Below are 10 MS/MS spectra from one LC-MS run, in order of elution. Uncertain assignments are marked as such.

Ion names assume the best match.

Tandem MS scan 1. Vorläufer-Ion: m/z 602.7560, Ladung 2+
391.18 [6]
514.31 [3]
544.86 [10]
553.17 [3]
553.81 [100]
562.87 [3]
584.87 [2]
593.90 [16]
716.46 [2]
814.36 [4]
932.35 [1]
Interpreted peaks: 391.18 (y3 +SER); 814.36 (b5); 514.31 (b3-H3PO4); 716.46 (b5-H3PO4); 932.35 (b7-H3PO4); 553.81 (prec-H3PO4(2+)); 593.90 (prec-H2O(2+))
Candidate sequences:
#1 [+229.1629]-TNS[+79.9663]SDSER (prob. 45%)
#2 [+229.1629]-T[+79.9663]NSSDSER (prob. 30%)
#3 [+229.1629]-TNSS[+79.9663]DSER (prob. 20%)
The peaks do not settle the modification site.

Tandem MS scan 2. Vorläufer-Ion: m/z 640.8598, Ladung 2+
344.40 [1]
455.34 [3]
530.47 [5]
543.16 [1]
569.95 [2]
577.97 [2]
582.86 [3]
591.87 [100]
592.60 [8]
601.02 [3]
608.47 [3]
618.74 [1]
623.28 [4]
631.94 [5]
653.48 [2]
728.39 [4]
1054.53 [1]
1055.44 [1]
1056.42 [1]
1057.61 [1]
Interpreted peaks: 530.47 (y3 +PGK[+229.1629]); 728.39 (y5 +PT); 455.34 (b2-H3PO4); 653.48 (b4-H3PO4); 591.87 (prec-H3PO4(2+)); 631.94 (prec-H2O(2+))
Candidate sequences:
#1 [+229.1629]-RS[+79.9663]PTPGK[+229.1629] (prob. 80%)
#2 none of these (prob. 20%)

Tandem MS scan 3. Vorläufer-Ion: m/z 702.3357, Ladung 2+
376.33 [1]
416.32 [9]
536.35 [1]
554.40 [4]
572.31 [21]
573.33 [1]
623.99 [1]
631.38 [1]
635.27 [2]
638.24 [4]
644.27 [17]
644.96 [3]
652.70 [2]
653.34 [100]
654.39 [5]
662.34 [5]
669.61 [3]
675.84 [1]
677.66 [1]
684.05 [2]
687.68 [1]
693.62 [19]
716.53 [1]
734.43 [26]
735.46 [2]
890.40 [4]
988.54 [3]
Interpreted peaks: 376.33 (y1 +K[+229.1629]); 536.35 (y2 +C[+57.0215]); 734.43 (y4 +PT); 988.54 (y6 +SS[+79.9663]); 416.32 (b2 +[+229.1629]-AD); 890.40 (y6-H3PO4); 572.31 (b4-H3PO4); 653.34 (prec-H3PO4(2+)); 693.62 (prec-H2O(2+)); 573.33 (b4-H3PO4+i); 735.46 (y4+i)
Candidate sequences:
#1 [+229.1629]-ADSS[+79.9663]PTC[+57.0215]K[+229.1629] (prob. 85%)
#2 [+229.1629]-ADS[+79.9663]SPTC[+57.0215]K[+229.1629] (prob. 10%)
The peaks do not settle the modification site.

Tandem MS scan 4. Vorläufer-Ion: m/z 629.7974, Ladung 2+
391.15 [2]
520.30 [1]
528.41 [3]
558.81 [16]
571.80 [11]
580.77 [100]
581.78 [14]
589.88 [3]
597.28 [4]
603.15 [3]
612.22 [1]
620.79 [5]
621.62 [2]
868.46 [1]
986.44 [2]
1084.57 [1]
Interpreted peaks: 391.15 (y3 +TDR); 868.46 (b5); 1084.57 (b7 +TD); 528.41 (b3-H3PO4); 986.44 (b7-H3PO4); 580.77 (prec-H3PO4(2+)); 620.79 (prec-H2O(2+))
Candidate sequences:
#1 [+229.1629]-QTS[+79.9663]IETDR (prob. 60%)
#2 [+229.1629]-QT[+79.9663]SIETDR (prob. 40%)
The peaks do not settle the modification site.

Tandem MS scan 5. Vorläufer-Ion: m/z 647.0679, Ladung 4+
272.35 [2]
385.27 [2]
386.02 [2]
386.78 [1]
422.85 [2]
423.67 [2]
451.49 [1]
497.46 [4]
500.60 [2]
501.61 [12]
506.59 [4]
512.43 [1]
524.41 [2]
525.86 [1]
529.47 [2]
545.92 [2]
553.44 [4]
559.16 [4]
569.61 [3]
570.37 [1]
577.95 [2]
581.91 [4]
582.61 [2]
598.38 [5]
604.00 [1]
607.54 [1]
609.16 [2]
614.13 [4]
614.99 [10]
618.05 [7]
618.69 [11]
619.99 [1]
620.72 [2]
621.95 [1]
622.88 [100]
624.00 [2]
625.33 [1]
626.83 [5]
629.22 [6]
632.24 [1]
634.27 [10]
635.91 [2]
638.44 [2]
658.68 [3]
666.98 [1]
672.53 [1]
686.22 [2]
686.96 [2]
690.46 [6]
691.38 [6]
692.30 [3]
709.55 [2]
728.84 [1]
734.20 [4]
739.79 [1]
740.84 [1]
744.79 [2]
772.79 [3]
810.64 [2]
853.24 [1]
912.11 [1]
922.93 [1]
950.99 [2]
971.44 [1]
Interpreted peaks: 629.22 (y5); 501.61 (b6(2+)); 690.46 (b9(2+) +HQI); 614.99 (b13(3+)); 618.69 (y17-H2O(3+) or y17-NH3(3+)); 634.27 (b8(2+) or y18-H3PO4(3+)); 622.88 (prec-H3PO4(4+))
Candidate sequences:
#1 [+229.1629]-K[+229.1629]QGGGDHQIHSAS[+79.9663]DDEIPR (prob. 55%)
#2 [+229.1629]-K[+229.1629]QGGGDHQIHS[+79.9663]ASDDEIPR (prob. 45%)
The peaks do not settle the modification site.

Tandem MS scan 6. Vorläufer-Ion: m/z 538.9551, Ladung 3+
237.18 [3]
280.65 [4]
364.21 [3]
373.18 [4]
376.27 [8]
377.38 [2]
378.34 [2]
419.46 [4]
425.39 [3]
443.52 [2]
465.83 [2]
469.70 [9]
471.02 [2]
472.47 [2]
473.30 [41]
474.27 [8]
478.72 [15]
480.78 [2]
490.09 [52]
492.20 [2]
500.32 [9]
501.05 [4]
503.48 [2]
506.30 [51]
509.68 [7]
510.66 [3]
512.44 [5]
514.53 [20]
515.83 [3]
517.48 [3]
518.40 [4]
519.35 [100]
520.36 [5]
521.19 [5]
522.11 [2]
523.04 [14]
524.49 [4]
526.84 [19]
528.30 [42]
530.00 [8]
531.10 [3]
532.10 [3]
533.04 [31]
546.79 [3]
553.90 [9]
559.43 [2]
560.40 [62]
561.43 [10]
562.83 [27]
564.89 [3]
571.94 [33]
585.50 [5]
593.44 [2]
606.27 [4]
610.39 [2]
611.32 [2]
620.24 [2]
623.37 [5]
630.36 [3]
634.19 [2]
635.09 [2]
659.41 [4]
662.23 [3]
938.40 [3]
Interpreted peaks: 376.27 (y1 +K[+229.1629]); 473.30 (y2 +P); 560.40 (y3 +S); 659.41 (y4 +V); 478.72 (b8(2+)); 528.30 (b9(2+) +V); 571.94 (b10(2+) +S); 469.70 (b8-H2O(2+)); 519.35 (b9-H2O(2+)); 523.04 (b10-H3PO4(2+)); 562.83 (b10-H2O(2+)); 506.30 (prec-H3PO4(3+)); 533.04 (prec-H2O(3+)); 377.38 (y1+i); 474.27 (y2+i); 561.43 (y3+i)
Candidate sequences:
#1 [+229.1629]-SGTGAT[+79.9663]ATVSPK[+229.1629] (prob. 70%)
#2 [+229.1629]-SGT[+79.9663]GATATVSPK[+229.1629] (prob. 10%)
#3 [+229.1629]-S[+79.9663]GTGATATVSPK[+229.1629] (prob. 10%)
#4 [+229.1629]-SGTGATAT[+79.9663]VSPK[+229.1629] (prob. 10%)
The peaks do not settle the modification site.

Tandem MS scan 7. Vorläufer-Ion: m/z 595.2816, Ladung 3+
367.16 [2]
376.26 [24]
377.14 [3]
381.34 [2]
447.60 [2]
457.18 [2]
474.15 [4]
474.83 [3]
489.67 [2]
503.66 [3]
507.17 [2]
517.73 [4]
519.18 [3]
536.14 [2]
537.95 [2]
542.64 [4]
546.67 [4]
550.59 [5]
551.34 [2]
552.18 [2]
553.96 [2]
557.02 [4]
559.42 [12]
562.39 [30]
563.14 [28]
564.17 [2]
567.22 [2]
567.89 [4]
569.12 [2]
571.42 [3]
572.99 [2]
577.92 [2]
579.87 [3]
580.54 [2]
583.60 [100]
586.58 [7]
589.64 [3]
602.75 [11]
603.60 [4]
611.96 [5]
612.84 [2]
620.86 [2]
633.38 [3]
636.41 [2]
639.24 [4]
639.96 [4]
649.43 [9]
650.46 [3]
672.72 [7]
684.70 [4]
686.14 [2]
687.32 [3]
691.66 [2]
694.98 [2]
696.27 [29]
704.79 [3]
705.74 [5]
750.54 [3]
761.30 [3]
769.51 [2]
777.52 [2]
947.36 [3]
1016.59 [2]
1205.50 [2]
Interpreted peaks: 376.26 (y1 +K[+229.1629]); 562.39 (y2 +W); 649.43 (y3 +S); 750.54 (y4 +T); 705.74 (y10(2+)); 761.30 (b5); 947.36 (b7 +EG); 517.73 (b8(2+) +S); 611.96 (b10(2+) +TS); 704.79 (b11(2+) +W); 559.42 (b9-H2O(2+)); 602.75 (b10-H2O(2+)); 696.27 (b11-H2O(2+) or b11-NH3(2+)); 377.14 (y1+i); 650.46 (y3+i)
Candidate sequences:
#1 [+229.1629]-SGSGY[+79.9663]EGSTSWK[+229.1629] (prob. 85%)
#2 [+229.1629]-SGS[+79.9663]GYEGSTSWK[+229.1629] (prob. 10%)
#3 [+229.1629]-S[+79.9663]GSGYEGSTSWK[+229.1629] (prob. 5%)
The peaks do not settle the modification site.

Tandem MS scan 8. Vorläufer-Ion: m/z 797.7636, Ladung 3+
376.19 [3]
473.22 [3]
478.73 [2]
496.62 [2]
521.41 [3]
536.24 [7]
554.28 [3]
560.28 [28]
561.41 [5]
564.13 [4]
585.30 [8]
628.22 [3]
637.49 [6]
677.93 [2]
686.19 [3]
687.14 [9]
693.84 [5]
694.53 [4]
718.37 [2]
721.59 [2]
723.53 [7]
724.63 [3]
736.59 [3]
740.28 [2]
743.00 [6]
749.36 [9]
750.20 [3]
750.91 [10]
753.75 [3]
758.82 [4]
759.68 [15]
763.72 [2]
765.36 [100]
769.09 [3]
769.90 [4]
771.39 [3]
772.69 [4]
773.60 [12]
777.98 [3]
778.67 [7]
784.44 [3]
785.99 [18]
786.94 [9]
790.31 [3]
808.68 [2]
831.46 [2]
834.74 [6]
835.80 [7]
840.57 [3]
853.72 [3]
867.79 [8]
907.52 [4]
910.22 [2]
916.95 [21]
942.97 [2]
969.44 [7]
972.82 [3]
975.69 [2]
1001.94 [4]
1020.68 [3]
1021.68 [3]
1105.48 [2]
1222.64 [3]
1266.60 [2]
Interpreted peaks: 376.19 (y1 +K[+229.1629]); 560.28 (y3 +PS); 723.53 (y4 +Y); 1020.68 (y7 +LIA); 1222.64 (y9 +SD); 743.00 (b9(2+)); 916.95 (b12(2+) +IAY); 637.49 (b8-H3PO4(2+)); 693.84 (b9-H3PO4(2+)); 750.91 (b10-H3PO4(2+)); 785.99 (b11-H3PO4(2+)); 867.79 (b12-H3PO4(2+)); 765.36 (prec-H3PO4(3+)); 561.41 (y3+i); 724.63 (y4+i)
Candidate sequences:
#1 [+229.1629]-NVSK[+229.1629]S[+79.9663]DSDLIAYPSK[+229.1629] (prob. 60%)
#2 [+229.1629]-NVS[+79.9663]K[+229.1629]SDSDLIAYPSK[+229.1629] (prob. 40%)
The peaks do not settle the modification site.

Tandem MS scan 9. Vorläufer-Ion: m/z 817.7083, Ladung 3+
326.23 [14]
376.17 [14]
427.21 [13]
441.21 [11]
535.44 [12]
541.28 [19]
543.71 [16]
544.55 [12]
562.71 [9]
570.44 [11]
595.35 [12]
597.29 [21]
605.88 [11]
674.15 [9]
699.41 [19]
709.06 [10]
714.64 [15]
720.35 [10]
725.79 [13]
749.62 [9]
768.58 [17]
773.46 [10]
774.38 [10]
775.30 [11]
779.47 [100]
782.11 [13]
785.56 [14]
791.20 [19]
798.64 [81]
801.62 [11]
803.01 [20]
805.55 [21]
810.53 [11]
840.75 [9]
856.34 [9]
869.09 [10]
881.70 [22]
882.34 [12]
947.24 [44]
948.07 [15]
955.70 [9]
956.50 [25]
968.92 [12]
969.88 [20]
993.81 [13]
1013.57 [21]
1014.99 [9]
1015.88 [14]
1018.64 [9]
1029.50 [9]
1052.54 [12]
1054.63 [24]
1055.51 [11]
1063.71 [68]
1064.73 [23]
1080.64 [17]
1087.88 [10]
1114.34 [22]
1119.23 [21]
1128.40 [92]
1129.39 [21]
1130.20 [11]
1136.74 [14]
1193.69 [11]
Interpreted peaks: 326.23 (y2 +FC[+57.0215]); 427.21 (y3 +T); 541.28 (y4 +N); 856.34 (y7 +TTL); 570.44 (b3 +[+229.1629]-NLI); 699.41 (b4 +E); 798.64 (b12(2+)); 1063.71 (b17(2+)); 749.62 (b12-H3PO4(2+)); 947.24 (b15-H2O(2+)); 1128.40 (b18-H2O(2+))
Candidate sequences:
#1 [+229.1629]-NLIEGFNS[+79.9663]PGQETTLNTFC[+57.0215] (prob. 90%)

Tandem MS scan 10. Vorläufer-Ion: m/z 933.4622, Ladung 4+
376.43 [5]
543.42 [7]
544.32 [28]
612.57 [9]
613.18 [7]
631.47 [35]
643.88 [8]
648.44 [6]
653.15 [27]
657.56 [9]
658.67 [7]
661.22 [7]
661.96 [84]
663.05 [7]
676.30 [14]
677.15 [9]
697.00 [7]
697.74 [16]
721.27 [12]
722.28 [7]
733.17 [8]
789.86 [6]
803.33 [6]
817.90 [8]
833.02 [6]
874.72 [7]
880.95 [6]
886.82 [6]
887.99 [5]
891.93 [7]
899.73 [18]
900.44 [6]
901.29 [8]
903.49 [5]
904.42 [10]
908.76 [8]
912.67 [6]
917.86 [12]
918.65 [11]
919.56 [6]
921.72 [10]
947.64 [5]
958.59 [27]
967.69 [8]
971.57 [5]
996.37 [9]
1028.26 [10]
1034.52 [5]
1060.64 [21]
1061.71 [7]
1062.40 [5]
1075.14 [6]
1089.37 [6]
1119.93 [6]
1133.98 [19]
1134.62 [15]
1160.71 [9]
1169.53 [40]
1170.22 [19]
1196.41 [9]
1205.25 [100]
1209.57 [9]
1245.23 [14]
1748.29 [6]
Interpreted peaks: 376.43 (y1 +K[+229.1629]); 544.32 (y3 +PA); 631.47 (y4 +S); 803.33 (y6 +TA); 661.96 (y11(2+)); 697.74 (y12(2+) +A); 733.17 (y13(2+) +A); 899.73 (y16(2+) +DAF); 721.27 (b5); 947.64 (b7 +PE); 1034.52 (b8 +S); 917.86 (b16(2+)); 967.69 (b17(2+) +V); 1060.64 (b19(2+) +DA); 1133.98 (b20(2+) +F); 1169.53 (b21(2+) +A); 1205.25 (b22(2+) +A); 648.44 (y12-H3PO4(2+)); 958.59 (b17-H2O(2+)); 1160.71 (b21-H2O(2+)); 722.28 (b5+i)
Candidate sequences:
#1 [+229.1629]-GAS[+79.9663]PVPESSLTADLLSVDAFAAPSPAS[+79.9663]TASPAK[+229.1629] (prob. 40%)
#2 [+229.1629]-GAS[+79.9663]PVPESSLTADLLSVDAFAAPS[+79.9663]PASTASPAK[+229.1629] (prob. 30%)
#3 [+229.1629]-GAS[+79.9663]PVPESSLTADLLSVDAFAAPSPAST[+79.9663]ASPAK[+229.1629] (prob. 5%)
#4 none of these (prob. 25%)
The peaks do not settle the modification site.

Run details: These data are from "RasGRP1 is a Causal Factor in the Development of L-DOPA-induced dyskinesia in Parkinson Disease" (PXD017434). The sample was prepared from Mus musculus. Conditions of this sample: material: striatum; treatment: L-DOPA; extract: phosphopeptide enrichment (Fe-NTA). Digest: trypsin. Instrument: Orbitrap Fusion, CID. Expect fragment mass errors of up to 0.5 m/z.